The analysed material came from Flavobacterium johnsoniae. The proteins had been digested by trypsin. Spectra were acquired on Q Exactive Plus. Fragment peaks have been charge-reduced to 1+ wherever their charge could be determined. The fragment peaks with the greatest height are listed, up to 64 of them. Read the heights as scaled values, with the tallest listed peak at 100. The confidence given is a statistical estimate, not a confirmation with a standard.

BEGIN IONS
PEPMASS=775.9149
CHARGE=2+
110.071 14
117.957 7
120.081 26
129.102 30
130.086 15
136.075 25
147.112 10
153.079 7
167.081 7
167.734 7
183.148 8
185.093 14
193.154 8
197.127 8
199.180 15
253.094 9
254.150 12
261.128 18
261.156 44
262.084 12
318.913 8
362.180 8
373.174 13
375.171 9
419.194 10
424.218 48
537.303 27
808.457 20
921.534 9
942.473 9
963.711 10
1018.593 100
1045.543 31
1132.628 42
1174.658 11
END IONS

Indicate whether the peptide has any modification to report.
Yes. What should be reported: oxidation on M4.

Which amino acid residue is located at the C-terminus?
Lysine (K).

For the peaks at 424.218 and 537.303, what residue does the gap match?
Observed 113.085, residue mass 113.084, matched to leucine or isoleucine (L/I).

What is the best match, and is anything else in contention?
ASIM(+15.99)NPLGTILYGGK 0.99

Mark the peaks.
- 129.102: y1-H2O+
- 130.086: y1-NH3+
- 136.075: Imm-Y
- 147.112: y1+
- 254.150: b3-H2O+
- 261.128: int. IM(+15.99)
- 261.156: y3+
- 262.084: int. M(+15.99)N
- 375.171: int. IM(+15.99)N
- 419.194: b4+
- 424.218: y4+
- 537.303: y5+
- 808.457: y8+
- 921.534: y9+
- 1018.593: y10+
- 1132.628: y11+

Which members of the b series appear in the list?
b4.

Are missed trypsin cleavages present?
Missed sites: 0.

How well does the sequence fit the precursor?
The calculated value is m/z 775.9160, and the resulting error is -1.4 ppm.